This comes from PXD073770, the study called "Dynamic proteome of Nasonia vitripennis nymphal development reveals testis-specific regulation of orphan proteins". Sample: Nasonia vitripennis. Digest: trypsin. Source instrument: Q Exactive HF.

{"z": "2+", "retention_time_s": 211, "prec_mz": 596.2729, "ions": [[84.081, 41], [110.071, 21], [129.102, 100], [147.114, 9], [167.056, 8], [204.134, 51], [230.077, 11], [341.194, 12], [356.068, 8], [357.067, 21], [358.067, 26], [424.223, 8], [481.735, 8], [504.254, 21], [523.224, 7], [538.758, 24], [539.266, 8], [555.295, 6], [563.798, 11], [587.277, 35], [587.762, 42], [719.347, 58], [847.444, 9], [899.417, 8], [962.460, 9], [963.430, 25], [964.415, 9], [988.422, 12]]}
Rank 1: DNDKSQYHGK
Match probability: 0.99
PTMs: none | Formula: C49H74N16O19 | Calculated monoisotopic mass: 1190.5316 Da | Precursor error: -0.3 ppm | Explained intensity: 78% | Backbone bonds with an ion: 8 of 9 | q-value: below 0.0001
Peak labels:
imm. K-NH3: 84.081
imm. H: 110.071
y1-H2O: 129.102
y1: 147.114
y2: 204.134
b2: 230.077
y3: 341.194
y7 2+: 424.223
y8 2+: 481.735
y4: 504.254
b9 2+: 523.224
y9 2+: 538.758
parent-H2O 2+: 587.277
parent-NH3 2+: 587.762
y6: 719.347
y7: 847.444
y8: 962.460
b8: 988.422